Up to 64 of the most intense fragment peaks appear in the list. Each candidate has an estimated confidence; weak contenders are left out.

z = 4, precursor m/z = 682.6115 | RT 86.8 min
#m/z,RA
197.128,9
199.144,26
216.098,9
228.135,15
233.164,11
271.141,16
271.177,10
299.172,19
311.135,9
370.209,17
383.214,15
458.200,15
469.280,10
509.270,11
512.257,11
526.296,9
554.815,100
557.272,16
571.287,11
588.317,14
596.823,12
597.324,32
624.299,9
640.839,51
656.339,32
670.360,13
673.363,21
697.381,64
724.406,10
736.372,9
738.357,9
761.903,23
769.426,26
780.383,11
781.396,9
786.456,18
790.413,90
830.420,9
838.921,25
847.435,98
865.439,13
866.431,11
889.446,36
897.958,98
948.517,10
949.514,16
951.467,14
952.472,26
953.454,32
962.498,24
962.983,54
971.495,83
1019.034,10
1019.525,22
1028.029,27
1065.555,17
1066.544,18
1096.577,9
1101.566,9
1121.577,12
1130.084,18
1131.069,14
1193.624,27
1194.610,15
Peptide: VVGNVGFIFTNGELGDIRDVIEAHR
ID confidence: 99%
Elemental formula: C121H191N35O37
Backbone bonds with an ion: 16 of 24
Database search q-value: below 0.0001
From protein: 60S acidic ribosomal protein P0 (Esi_0052_0041, D8LP25)
Location: 45-69
Species: Ectocarpus siliculosus
Order not shown by the fragments: G3-N4, G15-D16, I17-D19, V20-I21, A23-R25
Peaks accounted for: b2 = 199.14; TN internal = 216.10; VGN internal = 271.14; b4 = 370.21; y3 = 383.21; b5 = 469.28; b6-NH3 = 509.27; y4 = 512.26; b6 = 526.30; y9²⁺ = 554.82; y11²⁺ = 640.84; b7-NH3 = 656.34; b7 = 673.36; y12²⁺ = 697.38; y6 = 724.41; y13²⁺ = 761.90; b8-NH3 = 769.43; b8 = 786.46; y14²⁺ = 790.41; y15-NH3²⁺ = 838.92; y15²⁺ = 847.44; y16-NH3²⁺ = 889.45; y16²⁺ = 897.96; y17-H2O²⁺ = 962.50; y17-NH3²⁺ = 962.98; y17²⁺ = 971.50; y18-H2O²⁺ = 1019.03; y18-NH3²⁺ = 1019.53; y18²⁺ = 1028.03; y19²⁺ = 1101.57; y20-NH3²⁺ = 1121.58; y20²⁺ = 1130.08

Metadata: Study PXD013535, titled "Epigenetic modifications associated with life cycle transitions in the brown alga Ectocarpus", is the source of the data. The sample derives from Ectocarpus siliculosus. Proteins were cut into peptides with trypsin. Instrument used: Q Exactive HF-X. Fragmentation used: HCD.